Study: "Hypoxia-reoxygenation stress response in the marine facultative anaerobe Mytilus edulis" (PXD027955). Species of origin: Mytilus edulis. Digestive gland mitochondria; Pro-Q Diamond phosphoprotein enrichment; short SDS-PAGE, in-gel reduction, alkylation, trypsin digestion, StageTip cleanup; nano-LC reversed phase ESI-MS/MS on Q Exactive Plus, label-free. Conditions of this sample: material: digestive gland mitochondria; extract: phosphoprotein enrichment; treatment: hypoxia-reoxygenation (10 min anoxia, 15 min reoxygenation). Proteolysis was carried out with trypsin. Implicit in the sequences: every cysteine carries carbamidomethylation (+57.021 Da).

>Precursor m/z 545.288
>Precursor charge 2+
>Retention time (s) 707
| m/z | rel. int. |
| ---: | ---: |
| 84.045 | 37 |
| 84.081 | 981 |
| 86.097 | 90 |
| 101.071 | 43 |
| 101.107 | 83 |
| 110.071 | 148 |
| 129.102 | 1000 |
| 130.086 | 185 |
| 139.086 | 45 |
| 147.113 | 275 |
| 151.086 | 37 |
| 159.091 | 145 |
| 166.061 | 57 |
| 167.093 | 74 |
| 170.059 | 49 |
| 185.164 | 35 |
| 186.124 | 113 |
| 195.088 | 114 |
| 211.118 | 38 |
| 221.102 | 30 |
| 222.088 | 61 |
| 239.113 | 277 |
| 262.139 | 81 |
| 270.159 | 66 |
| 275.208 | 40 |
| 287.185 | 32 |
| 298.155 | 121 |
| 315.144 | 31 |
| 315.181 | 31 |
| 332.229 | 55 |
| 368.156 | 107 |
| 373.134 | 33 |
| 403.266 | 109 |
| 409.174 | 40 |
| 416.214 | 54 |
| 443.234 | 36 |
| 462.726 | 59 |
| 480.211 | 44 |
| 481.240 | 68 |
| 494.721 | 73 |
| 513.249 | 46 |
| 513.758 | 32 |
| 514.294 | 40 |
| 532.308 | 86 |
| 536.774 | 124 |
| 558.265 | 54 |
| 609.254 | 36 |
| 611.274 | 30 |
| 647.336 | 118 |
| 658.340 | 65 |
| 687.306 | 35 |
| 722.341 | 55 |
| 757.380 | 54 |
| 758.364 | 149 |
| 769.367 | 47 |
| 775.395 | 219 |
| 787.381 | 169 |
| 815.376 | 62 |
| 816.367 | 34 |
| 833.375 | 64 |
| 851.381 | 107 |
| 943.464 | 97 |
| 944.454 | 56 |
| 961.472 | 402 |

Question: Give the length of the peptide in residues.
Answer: A total of 9 residues.

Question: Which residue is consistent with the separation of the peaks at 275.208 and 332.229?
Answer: The spacing comes out at 57.021. That corresponds to glycine (G), residue mass 57.021.

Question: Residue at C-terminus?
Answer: K, lysine.

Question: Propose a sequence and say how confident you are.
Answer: KWQDEAGKK [99%]

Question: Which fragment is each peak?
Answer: 147.113 y1; 275.208 y2; 332.229 y3; 403.266 y4; 532.308 y5; 647.336 y6; 775.395 y7; 961.472 y8; 481.240 y8++; 315.181 b2; 558.265 b4; 687.306 b5; 943.464 b8; 129.102 y1-H2O; 130.086 y1-NH3; 514.294 y5-H2O; 757.380 y7-H2O; 758.364 y7-NH3; 944.454 y8-NH3; 298.155 b2-NH3; 101.107 a1; 287.185 a2; 536.774 precursor-NH3++; 373.134 internal QDE; 84.045 immonium E-H2O; 84.081 immonium K-NH3; 101.071 immonium Q; 159.091 immonium W

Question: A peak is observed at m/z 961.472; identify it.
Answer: That peak, m/z 961.472, is y8: the last 8 residues (WQDEAGKK), charge 1+.

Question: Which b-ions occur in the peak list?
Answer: b2, b4, b5 and b8.